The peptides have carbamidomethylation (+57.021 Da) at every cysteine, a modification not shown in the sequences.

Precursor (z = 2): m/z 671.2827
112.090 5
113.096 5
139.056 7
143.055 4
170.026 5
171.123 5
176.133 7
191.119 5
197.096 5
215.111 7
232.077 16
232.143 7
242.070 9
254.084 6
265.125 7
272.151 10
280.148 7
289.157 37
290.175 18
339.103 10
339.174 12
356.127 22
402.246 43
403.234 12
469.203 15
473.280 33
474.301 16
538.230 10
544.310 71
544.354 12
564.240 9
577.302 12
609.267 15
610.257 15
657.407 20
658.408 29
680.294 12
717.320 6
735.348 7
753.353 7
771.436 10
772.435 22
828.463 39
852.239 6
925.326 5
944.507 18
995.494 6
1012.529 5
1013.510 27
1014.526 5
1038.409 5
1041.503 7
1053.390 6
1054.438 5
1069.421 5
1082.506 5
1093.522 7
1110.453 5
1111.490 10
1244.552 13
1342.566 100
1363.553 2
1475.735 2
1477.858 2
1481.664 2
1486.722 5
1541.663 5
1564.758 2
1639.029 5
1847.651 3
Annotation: 232.143: y2+, 289.157: y3+, 402.246: y4+, 473.280: y5+, 544.310: y6+, 657.407: y7+, 771.436: y8+, 828.463: y9+, 232.077: b2+, 1053.390: b10+, 215.111: y2-NH3+, 1012.529: y11-H3PO4+, 852.239: b8-NH3+
Sequences that fit:
* ACS(ph)DGNLAALGGR (99%)
Precursor mass error: -2.7 ppm
Residues the ladder does not order: A1-C2, S3-D4, G12-R13

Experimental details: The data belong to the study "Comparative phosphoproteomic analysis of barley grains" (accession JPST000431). Sample conditions: organism: Hordeum vulgare; material: seed embryo; extract: phosphopeptide enrichment (HAMMOC). The enzyme used for digestion was trypsin. Spectra from TripleTOF 5600.